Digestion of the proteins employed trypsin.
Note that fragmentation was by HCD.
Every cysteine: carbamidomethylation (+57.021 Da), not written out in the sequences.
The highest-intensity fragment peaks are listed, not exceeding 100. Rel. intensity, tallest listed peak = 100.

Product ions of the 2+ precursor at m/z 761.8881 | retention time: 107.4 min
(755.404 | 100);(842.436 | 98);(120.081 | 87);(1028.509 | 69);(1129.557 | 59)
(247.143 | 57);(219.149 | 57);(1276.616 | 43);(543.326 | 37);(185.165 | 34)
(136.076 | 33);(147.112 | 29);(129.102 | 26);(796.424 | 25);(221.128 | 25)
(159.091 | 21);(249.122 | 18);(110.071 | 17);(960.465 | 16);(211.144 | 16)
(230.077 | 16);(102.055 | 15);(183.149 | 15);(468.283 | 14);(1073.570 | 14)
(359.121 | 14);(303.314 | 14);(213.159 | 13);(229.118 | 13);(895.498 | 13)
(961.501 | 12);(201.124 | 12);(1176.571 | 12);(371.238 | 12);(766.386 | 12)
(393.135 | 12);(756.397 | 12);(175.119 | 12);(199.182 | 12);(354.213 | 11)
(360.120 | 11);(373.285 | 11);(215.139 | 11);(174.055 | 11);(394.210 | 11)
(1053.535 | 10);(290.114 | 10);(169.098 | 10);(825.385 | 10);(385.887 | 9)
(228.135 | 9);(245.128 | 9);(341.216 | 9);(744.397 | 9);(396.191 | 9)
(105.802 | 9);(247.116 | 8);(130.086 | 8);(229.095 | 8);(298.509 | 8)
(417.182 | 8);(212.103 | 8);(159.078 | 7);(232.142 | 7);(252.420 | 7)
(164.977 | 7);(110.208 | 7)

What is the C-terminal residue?
R, that is, arginine.

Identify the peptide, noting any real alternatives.
VFFTWSPDTAPVR 0.99

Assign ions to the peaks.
{"imm(F)": 120.081, "imm(W)": 159.091, "internal AP": 169.098, "y1": 175.119, "a2": 219.149, "internal FT-CO": 221.128, "b2": 247.143, "internal FT": 249.122, "y3-NH3": 354.213, "y3": 371.238, "b3": 394.210, "internal FFT": 396.191, "y5": 543.326, "y7": 755.404, "y8": 842.436, "y9": 1028.509, "y10": 1129.557, "y11": 1276.616}

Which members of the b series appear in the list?
b2 and b3.

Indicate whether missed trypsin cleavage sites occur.
No missed sites.

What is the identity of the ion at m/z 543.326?
Ion y5 is the peak at m/z 543.326: the last 5 residues (TAPVR), charge 1+.

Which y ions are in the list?
y1, y3, y5, y7, y8, y9, y10 and y11.